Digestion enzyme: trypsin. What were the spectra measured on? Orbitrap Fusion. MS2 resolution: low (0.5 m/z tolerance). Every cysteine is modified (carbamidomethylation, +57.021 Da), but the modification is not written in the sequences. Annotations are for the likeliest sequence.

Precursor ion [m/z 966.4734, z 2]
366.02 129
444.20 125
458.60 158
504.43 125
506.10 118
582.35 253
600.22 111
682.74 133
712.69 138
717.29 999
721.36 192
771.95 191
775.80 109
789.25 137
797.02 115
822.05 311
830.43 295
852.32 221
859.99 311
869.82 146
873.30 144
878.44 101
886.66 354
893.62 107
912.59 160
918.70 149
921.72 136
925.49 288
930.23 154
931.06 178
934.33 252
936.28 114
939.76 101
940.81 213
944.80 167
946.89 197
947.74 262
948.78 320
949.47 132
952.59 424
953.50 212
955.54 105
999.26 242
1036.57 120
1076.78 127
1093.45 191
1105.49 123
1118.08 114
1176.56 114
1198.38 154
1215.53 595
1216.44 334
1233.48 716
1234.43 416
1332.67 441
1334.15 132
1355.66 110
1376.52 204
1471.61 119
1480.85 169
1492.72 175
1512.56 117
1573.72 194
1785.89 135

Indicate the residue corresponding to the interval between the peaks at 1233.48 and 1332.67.
Here the gap is 99.19, a match for valine (V) with its residue mass of 99.07.

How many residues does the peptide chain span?
Length: 19 residues.

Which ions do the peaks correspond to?
717.29 = y7, 830.43 = y8 +I, 1105.49 = y10 +QM(ox), 1176.56 = y11 +A, 1233.48 = y12 +G, 1332.67 = y13 +V, 444.20 = b4, 600.22 = b6 +GV, 955.54 = b10, 1215.53 = b12 +M(ox)I, 1785.89 = b18, 582.35 = b6-H2O, 1216.44 = b12 13C, 1234.43 = y12 13C

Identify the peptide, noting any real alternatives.
DVNDGVVGAQM(ox)IPSVSAEK [very strong]

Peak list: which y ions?
y7, y8, y10, y11, y12 and y13.

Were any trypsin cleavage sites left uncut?
Count: 0.

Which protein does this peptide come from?
Probable bifunctional methylthioribulose-1-phosphate dehydratase/enolase-phosphatase E1 (KP509_28G007500, A0A8T2RB31), residues 331 to 349.